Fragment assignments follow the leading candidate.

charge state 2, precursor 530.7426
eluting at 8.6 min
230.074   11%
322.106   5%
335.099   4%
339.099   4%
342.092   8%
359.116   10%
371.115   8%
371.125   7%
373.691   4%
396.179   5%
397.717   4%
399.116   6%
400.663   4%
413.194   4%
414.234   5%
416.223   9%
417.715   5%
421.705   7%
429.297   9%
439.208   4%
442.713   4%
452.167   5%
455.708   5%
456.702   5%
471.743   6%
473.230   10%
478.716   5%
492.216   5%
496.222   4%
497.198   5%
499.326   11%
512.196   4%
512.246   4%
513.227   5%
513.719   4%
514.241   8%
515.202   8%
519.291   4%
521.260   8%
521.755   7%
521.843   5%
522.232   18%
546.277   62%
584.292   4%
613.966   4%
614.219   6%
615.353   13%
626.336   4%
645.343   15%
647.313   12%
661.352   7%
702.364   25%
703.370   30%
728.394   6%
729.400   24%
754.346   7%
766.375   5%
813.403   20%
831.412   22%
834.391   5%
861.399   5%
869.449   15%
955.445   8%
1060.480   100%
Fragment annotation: 546.277 (y4), 645.343 (y5 +V), 702.364 (y6 +G), 831.412 (y7 +E), 473.230 (y8++ +N), 230.074 (b2 +DN), 359.116 (b3 +E), 515.202 (b5 +GV), 813.403 (y7-H2O), 342.092 (b3-NH3), 399.116 (b4-NH3), 497.198 (b5-H2O), 522.232 (precursor-NH3++), 1060.480 (precursor)
Peptide matches:
#1 DNEGVFHSR [firm, 99%]
Modifications: none; Calculated monoisotopic mass: 1059.4734 Da; Precursor error: -2.6 ppm; Explained intensity: 48%; Cleavages seen: 5 of 8; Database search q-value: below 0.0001; Taxon: Saccharomyces cerevisiae

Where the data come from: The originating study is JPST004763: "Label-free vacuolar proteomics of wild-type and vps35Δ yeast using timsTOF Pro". The specimen is from Saccharomyces cerevisiae. Vacuoles were isolated from wild-type and vps35 deletion Saccharomyces cerevisiae grown to stationary phase and analysed by label-free proteomics. The aim was to identify retromer cargoes that accumulate in vacuoles when the retromer subunit Vps35 is missing. Recorded for this sample: strain: BY4741; material: isolated vacuoles; genotype: wild type; time: stationary phase. The sample was digested using trypsin. Instrument of acquisition: timsTOF Pro.